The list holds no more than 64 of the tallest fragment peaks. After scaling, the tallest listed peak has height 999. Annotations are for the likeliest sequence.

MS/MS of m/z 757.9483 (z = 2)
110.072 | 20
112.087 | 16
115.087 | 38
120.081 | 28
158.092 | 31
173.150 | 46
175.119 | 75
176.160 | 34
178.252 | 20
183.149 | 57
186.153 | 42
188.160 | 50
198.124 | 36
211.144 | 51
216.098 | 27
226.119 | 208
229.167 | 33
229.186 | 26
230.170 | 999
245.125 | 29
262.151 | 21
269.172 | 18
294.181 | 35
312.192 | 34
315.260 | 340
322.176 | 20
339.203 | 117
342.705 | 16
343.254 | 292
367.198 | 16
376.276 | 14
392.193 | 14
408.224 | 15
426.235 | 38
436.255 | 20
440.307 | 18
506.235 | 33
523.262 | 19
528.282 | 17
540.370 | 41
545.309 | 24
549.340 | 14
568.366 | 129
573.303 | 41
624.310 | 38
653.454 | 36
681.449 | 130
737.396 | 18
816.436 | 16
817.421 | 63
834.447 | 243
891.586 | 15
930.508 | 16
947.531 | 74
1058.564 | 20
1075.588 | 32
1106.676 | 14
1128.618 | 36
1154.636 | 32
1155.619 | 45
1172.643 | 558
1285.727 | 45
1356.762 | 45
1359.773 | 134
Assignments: 175.119 -> y1+ +R, 262.151 -> y2+ +S, 523.262 -> y4+ +NF, 624.310 -> y5+ +T, 737.396 -> y6+ +I, 834.447 -> y7+ +P, 947.531 -> y8+ +L, 1075.588 -> y9+ +Q, 1172.643 -> y10+ +P, 343.254 -> b1+ +(+229.16)-L, 440.307 -> b2+ +P, 568.366 -> b3+ +Q, 681.449 -> b4+ +L, 891.586 -> b6+ +PI, 1106.676 -> b8+ +TN, 158.092 -> y1-NH3+, 245.125 -> y2-NH3+, 392.193 -> y3-NH3+, 506.235 -> y4-NH3+, 816.436 -> y7-H2O+, 817.421 -> y7-NH3+, 930.508 -> y8-NH3+, 1058.564 -> y9-NH3+, 1154.636 -> y10-H2O+, 1155.619 -> y10-NH3+, 315.260 -> a1+, 540.370 -> a3+, 653.454 -> a4+, 183.149 -> int LP-CO, 198.124 -> int PQ-CO, 211.144 -> int LP, 216.098 -> int TN, 226.119 -> int PQ, 294.181 -> int PIT-H2O, 312.192 -> int PIT, 339.203 -> int PQL, 426.235 -> int PITN, 436.255 -> int PQLP, 549.340 -> int PQLPI, 573.303 -> int PITNF, 112.087 -> immonium R-NH3, 120.081 -> immonium F, 230.170 -> intact tag
Best hit: (+229.16)-LPQLPITNFSR
Confidence: 0.99
Modifications: a TMT 6/10/11-plex tag on the N-terminus
Formula: C67[13C]4H116N17[15N]O18
Calculated mass: 1513.8820 Da
Matched intensity: 85%
Bonds covered: 10 of 10
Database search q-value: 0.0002
Protein match: Filamin-A (FLNA, P21333)
Protein's organism: Homo sapiens
Precursor neutral mass: 1513.882 Da

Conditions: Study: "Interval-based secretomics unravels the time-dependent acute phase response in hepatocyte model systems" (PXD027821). The origin of the sample is Homo sapiens. Digestion was done with trypsin. The data come from Q Exactive.